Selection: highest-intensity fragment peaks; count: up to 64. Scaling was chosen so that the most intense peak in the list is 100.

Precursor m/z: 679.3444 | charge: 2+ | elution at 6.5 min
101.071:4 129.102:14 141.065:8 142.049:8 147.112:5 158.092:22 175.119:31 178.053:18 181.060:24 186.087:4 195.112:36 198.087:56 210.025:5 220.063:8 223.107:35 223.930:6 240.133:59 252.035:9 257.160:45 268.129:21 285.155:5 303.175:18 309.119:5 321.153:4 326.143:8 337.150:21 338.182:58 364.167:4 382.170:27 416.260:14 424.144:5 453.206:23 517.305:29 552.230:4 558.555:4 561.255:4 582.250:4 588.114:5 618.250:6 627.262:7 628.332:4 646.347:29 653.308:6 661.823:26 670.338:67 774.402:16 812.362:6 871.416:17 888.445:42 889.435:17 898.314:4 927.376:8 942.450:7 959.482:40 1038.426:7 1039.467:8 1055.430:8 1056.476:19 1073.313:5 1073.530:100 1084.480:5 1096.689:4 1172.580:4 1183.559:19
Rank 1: [+57.0215]-QVNANQETLQR
Assignment confidence: moderate
Measured neutral mass: 1356.674 Da
Fragment assignments: 101.071: Imm-Q | 158.092: a1 | 175.119: y1 | 186.087: b1 | 257.160: a2 | 268.129: b2-NH3 | 285.155: b2 | 303.175: y2 | 382.170: b3-NH3 | 416.260: y3 | 453.206: b4-NH3 | 517.305: y4 | 628.332: y5-H2O | 646.347: y5 | 670.338: p-H2O^2 | 774.402: y6 | 871.416: y7-NH3 | 888.445: y7 | 942.450: y8-NH3 | 959.482: y8 | 1073.530: y9 | 1172.580: y10 | 1183.559: b10

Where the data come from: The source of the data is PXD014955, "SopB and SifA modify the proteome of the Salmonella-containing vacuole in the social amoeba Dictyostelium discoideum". The study covers Dictyostelium discoideum and Salmonella enterica subsp. enterica serovar Typhimurium str. 14028S. Sample conditions: fraction: gel slice 1. The sample was digested using trypsin. Instrument: Q Exactive, HCD.